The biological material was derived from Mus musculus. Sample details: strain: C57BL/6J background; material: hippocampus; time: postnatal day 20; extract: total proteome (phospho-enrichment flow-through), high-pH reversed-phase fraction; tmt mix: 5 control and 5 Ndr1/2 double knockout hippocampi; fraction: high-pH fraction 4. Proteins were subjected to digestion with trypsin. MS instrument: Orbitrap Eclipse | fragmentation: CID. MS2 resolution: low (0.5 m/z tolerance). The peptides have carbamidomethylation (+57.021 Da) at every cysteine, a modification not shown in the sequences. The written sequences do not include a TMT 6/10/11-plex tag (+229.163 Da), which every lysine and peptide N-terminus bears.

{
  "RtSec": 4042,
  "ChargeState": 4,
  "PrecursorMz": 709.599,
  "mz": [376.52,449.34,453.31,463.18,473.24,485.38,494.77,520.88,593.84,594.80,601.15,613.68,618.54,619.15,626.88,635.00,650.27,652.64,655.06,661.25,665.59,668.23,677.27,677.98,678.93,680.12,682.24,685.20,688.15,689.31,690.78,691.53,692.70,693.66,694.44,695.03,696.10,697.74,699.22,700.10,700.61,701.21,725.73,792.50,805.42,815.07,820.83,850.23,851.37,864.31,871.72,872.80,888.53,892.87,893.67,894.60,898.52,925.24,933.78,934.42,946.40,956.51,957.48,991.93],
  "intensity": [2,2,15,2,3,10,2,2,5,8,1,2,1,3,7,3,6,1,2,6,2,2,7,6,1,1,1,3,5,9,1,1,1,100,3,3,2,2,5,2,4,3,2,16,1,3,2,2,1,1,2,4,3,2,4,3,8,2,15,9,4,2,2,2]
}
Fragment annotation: 792.50 is y10++, 898.52 is y12++ +PD, 933.78 is y13++ +A, 650.27 is b3+ +RYT, 485.38 is b6++ +M[Oxidation]GD, 626.88 is b9++ +APD
Putative peptide: RYTM[Oxidation]GDAPDFDRSQW[Dioxidation]LNEK (more likely than not)